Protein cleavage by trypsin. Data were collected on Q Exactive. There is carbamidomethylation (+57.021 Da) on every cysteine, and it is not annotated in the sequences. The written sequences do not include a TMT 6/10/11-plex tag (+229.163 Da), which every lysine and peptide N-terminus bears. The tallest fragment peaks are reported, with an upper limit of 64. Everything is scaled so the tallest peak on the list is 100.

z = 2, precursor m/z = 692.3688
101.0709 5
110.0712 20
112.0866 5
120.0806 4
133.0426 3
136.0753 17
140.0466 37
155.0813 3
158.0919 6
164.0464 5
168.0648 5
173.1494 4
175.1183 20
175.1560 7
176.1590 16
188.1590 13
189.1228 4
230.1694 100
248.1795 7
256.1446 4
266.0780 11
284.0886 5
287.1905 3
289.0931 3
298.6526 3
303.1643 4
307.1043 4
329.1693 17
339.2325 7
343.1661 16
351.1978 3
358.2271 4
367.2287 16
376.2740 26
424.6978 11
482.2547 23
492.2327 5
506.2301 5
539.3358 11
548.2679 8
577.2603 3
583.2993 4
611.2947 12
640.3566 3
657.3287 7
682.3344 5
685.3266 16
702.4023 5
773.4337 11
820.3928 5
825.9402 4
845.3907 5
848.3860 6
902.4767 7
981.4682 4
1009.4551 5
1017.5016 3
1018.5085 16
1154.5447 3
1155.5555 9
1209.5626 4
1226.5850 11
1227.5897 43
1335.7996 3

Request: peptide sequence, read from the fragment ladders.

Precursor record: m/z 692.3688 | charge 2+ | neutral mass 1382.723 Da.

The y ladder begins at 19.018 (water plus a proton) and is read from the C-terminus:
y1 376.2740: +357.2562 = K(+229.16)
y2 539.3358: +163.0618 = Y
y3 702.4023: +163.0665 = Y
y4 773.4337: +71.0314 = A
y5 902.4767: +129.0430 = E
y6 1017.5016: +115.0249 = D
Delta mass, final y ion to intact peptide (MH+): 366.23 = H with the terminal +229.16

b ladder, starting at 1.007 for a proton, read from the N-terminus:
b1 367.2287: +366.2214 = H with the terminal +229.16
b2 482.2547: +115.0260 = D
b3 611.2947: +129.0400 = E
b4 682.3344: +71.0397 = A
b5 845.3907: +163.0563 = Y
Between the last b ion and the whole peptide (MH+ - H2O): 520.33 = perhaps K(+229.16) + Y (order unknown)

So the match is HDEAYYK, and its mass works out to 1382.724 Da.

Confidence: 99%
Annotated peaks: whole tag 230.17; y1 376.27; b2 482.25; imm H 110.07; imm Y 136.08; b1 367.23; b3 611.29; y2 539.34; y4 773.43; a1 339.23; y5 902.48; y3 702.40; b4 682.33; b5 845.39; a3 583.30; y6 1017.50